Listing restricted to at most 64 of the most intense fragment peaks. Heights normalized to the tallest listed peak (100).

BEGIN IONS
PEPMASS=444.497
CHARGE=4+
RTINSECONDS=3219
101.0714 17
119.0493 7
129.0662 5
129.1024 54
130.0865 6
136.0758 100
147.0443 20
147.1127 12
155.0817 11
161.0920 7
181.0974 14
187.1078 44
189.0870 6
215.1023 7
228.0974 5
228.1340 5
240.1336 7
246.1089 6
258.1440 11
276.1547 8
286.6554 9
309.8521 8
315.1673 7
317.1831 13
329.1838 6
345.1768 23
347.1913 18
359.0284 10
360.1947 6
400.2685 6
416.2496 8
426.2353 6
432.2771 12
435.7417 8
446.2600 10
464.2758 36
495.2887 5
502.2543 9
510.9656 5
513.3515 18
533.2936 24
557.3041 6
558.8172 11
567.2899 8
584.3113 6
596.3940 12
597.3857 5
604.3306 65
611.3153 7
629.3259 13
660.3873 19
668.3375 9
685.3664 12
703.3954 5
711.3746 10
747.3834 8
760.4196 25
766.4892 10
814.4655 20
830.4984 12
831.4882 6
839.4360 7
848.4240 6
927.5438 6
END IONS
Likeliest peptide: YQDRLATPGLM[+15.9949]IRPK - 99%
Calculated monoisotopic mass: 1773.9560 Da | Explained intensity: 38% | Backbone bonds with an ion: 8 of 14 | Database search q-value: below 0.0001 | From protein: Sodium/potassium-transporting ATPase subunit beta-2 (Atp1b2, P14231) | Taxon: Mus musculus | Precursor neutral mass: 1773.959 Da | Order not shown by the fragments: Y1-Q2, D3-A6, G9-L10, R13-P14
Peak identities: [(101.0714, "imm. Q"), (129.1024, "y1-H2O"), (130.0865, "y1-NH3"), (136.0758, "imm. Y"), (147.1127, "y1"), (309.8521, "y8 3+"), (400.2685, "y3"), (432.2771, "y8-CH4SO 2+"), (464.2758, "y8 2+"), (495.2887, "y13 3+"), (513.3515, "y4"), (660.3873, "y5"), (747.3834, "b6"), (766.4892, "y7-CH4SO"), (830.4984, "y7"), (848.4240, "b7"), (927.5438, "y8")]
Looks chimeric with: TSGVVQGVASVAEK, charge 3, m/z 444.58; its peaks: b2 189.0870, b3 246.1089, y2 276.1547, b4 345.1768, y3 347.1913, y4 446.2600, y5 533.2936, y6 604.3306, b7 629.3259, y7 703.3954, y8 760.4196

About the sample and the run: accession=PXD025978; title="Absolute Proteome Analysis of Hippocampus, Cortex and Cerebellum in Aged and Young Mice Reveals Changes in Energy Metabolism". The material is from Mus musculus. Conditions of this sample: strain: C57BL/10J; extract: SDS lysate, MED FASP LysC and trypsin digest. The proteins were cleaved with trypsin. Precursors were fragmented using HCD; instrument: Q Exactive HF.